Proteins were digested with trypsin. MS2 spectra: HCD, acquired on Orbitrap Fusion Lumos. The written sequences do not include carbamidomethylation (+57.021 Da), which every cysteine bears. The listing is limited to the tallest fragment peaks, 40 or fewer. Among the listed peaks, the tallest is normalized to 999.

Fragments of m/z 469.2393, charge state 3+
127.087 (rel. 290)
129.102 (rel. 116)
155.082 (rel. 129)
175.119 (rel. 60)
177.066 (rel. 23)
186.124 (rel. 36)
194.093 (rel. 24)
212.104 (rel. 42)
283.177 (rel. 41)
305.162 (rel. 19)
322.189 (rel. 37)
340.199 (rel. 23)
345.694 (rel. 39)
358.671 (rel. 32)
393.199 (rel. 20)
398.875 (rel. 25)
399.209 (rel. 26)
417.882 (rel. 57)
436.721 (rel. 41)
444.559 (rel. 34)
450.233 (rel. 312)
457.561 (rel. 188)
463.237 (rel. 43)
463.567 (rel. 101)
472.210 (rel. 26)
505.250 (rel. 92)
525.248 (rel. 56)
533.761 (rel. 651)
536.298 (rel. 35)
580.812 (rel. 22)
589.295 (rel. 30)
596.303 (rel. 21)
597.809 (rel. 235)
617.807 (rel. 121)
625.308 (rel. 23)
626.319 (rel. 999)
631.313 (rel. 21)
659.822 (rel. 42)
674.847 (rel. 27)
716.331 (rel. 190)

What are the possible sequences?
#1 GPGKGHRPFHCR [0.99]

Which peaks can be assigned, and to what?
127.09: a2+, 155.08: b2+, 175.12: y1+, 186.12: internal-GK, 194.09: b3-H2O+, 212.10: b3+, 283.18: internal-PGK, 322.19: b4-H2O+, 340.20: b4+, 345.69: b7++, 358.67: y5++, 398.88: y9+++, 399.21: y9+++ isotope, 417.88: y10+++, 436.72: y6++, 450.23: y11+++, 463.24: parent-H2O+++, 463.57: parent-NH3+++, 472.21: y3+, 505.25: y7++, 525.25: y8-NH3++, 533.76: y8++, 589.30: y9-NH3++, 597.81: y9++, 617.81: y10-NH3++, 626.32: y10++, 674.85: y11++, 716.33: y5+